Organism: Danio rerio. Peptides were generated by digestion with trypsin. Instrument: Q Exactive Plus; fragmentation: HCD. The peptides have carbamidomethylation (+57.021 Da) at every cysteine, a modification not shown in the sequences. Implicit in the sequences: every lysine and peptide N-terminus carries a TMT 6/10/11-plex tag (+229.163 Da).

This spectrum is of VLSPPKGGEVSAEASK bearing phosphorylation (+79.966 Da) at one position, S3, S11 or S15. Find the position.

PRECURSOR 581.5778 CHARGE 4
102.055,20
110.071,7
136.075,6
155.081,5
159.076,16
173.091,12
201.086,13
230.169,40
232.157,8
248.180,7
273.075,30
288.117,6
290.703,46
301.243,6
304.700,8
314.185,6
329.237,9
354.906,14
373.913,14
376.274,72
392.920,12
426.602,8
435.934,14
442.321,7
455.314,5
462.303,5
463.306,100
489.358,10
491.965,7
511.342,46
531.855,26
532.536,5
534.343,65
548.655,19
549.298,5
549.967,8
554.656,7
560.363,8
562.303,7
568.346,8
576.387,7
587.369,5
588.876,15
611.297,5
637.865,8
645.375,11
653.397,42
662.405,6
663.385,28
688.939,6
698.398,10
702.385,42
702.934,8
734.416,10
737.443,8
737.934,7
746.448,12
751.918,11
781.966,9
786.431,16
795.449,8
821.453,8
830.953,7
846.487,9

With the modification at S3, the peptide reads VLS[Phospho]PPKGGEVSAEASK. Compatible with b8++ at 637.865, b9++ at 702.385 and y6 at 821.453: S3. Not compatible: S11. Localization to S3 is in line with y2 at 463.306, y3 at 534.343 and b9++ at 702.385; localization to S15 is not.

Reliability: 99%
Peak assignments: 463.306 is y2 | 376.274 is y1 | 534.343 is y3 | 511.342 is b3-H3PO4 | 702.385 is b9++ | 653.397 is b9-H3PO4++ | 230.169 is whole tag | 663.385 is y4 | 531.855 is b6-H3PO4++ | 102.055 is imm(E) | 786.431 is b11-H2O++ | 159.076 is internal SA | 588.876 is b8-H3PO4++ | 201.086 is internal AE | 746.448 is b11-H3PO4++ | 173.091 is internal AE-CO | 645.375 is y4-H2O | 751.918 is b10++ | 734.416 is y5 | 698.398 is internal PKGGE | 781.966 is b12-H3PO4++ | 846.487 is b13-H3PO4++ | 329.237 is b1 | 821.453 is y6 | 795.449 is internal PPKGGE | 560.363 is b7-H3PO4++ | 702.934 is b10-H3PO4++ | 637.865 is b8++ | 232.157 is y2++ | 830.953 is b12++ | 442.321 is b2 | 301.243 is a1 | 288.117 is internal SAE | 455.314 is internal PK